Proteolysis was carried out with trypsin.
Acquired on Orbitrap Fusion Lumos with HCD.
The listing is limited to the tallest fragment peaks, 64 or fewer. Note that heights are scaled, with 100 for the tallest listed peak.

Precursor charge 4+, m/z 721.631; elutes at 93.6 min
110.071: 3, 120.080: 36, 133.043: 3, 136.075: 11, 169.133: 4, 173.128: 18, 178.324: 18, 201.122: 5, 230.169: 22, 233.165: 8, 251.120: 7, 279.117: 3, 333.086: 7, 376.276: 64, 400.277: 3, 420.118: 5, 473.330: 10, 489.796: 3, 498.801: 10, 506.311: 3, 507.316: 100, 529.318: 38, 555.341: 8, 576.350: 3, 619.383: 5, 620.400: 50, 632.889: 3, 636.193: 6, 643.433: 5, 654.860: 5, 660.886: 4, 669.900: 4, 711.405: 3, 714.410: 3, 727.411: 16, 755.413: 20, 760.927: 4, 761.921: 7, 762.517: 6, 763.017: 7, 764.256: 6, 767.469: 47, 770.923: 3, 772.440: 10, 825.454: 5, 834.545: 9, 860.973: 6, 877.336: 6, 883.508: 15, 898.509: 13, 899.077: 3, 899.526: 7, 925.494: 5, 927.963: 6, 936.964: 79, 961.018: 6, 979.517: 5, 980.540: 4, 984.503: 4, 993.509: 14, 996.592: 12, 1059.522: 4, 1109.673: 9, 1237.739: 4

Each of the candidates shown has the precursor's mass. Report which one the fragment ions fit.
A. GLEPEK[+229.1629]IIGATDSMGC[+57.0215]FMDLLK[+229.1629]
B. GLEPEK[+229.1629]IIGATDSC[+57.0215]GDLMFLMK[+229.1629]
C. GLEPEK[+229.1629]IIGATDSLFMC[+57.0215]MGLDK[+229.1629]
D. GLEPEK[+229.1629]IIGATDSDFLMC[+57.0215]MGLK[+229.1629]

Selected: B, GLEPEK[+229.1629]IIGATDSC[+57.0215]GDLMFLMK[+229.1629]. Matched b and y fragment ions: 11 for A, 16 for B, 11 for C and 11 for D.

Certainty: near certain
Peak assignments: 376.276 (y1); 507.316 (y2); 620.400 (y3); 767.469 (y4); 898.509 (y5); 883.508 (b6); 996.592 (b7); 498.801 (b7^2+); 1109.673 (b8); 555.341 (b8^2+); 1237.739 (b10); 669.900 (b11^2+); 727.411 (b12^2+); 770.923 (b13^2+); 936.964 (b16^2+); 993.509 (b17^2+); 489.796 (b7-18^2+); 660.886 (b11-18^2+); 761.921 (b13-18^2+); 927.963 (b16-18^2+); 984.503 (b17-18^2+); 251.120 (internal MF-28); 279.117 (internal MF); 333.086 (internal C[+57.0215]GD); 420.118 (internal DSC[+57.0215]G); 120.080 (imm F); 133.043 (imm C(cam)); 230.169 (intact tag)